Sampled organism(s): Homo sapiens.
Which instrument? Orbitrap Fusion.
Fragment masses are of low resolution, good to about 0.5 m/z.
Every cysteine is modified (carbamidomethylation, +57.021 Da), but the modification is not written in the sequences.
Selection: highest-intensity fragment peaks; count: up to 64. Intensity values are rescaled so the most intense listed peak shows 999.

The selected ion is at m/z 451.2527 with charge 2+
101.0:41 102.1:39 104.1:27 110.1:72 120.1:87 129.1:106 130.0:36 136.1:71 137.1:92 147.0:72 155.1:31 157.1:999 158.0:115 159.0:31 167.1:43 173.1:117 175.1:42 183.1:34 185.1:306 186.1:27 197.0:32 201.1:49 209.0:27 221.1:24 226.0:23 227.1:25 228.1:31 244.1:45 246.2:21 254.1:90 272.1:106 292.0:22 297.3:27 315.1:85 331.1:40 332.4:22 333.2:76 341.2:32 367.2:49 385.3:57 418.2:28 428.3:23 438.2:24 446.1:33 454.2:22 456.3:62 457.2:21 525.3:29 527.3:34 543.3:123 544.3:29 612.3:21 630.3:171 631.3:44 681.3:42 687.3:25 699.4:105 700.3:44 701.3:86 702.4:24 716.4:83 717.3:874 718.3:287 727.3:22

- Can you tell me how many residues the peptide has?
  Length: 9 residues.

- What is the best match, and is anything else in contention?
  - AISSSAISR[Label:13C(6)15N(4)], 99%

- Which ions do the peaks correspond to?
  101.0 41 unknown
102.1 39 unknown
104.1 27 unknown
110.1 72 unknown
120.1 87 unknown
129.1 106 unknown
130.0 36 unknown
136.1 71 unknown
137.1 92 unknown
147.0 72 unknown
155.1 31 unknown
157.1 999 a2
158.0 115 unknown
159.0 31 unknown
167.1 43 unknown
173.1 117 unknown
175.1 42 unknown
183.1 34 unknown
185.1 306 y1 or b2
186.1 27 unknown
197.0 32 unknown
201.1 49 unknown
209.0 27 unknown
221.1 24 unknown
226.0 23 unknown
227.1 25 unknown
228.1 31 unknown
244.1 45 a3
246.2 21 unknown
254.1 90 b3-H2O or y2-H2O
272.1 106 y2 or b3
292.0 22 unknown
297.3 27 unknown
315.1 85 unknown
331.1 40 unknown
332.4 22 unknown
333.2 76 unknown
341.2 32 b4-H2O
367.2 49 y3-H2O
385.3 57 y3
418.2 28 unknown
428.3 23 unknown
438.2 24 y4-H2O
446.1 33 b5
454.2 22 unknown
456.3 62 y4
457.2 21 y4 isotope
525.3 29 y5-H2O
527.3 34 unknown
543.3 123 y5
544.3 29 y5 isotope
612.3 21 unknown
630.3 171 y6 or b7
631.3 44 unknown
681.3 42 unknown
687.3 25 unknown
699.4 105 b8-H2O or y7-H2O
700.3 44 unknown
701.3 86 unknown
702.4 24 unknown
716.4 83 unknown
717.3 874 y7
718.3 287 y7 isotope
727.3 22 unknown

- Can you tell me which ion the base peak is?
  The peak at m/z 157.1 is the ion a2, which here means the first 2 residues (AI), charge 1+, minus CO.

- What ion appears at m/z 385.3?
  m/z 385.3 = y3; the last 3 residues (ISR), charge 1+.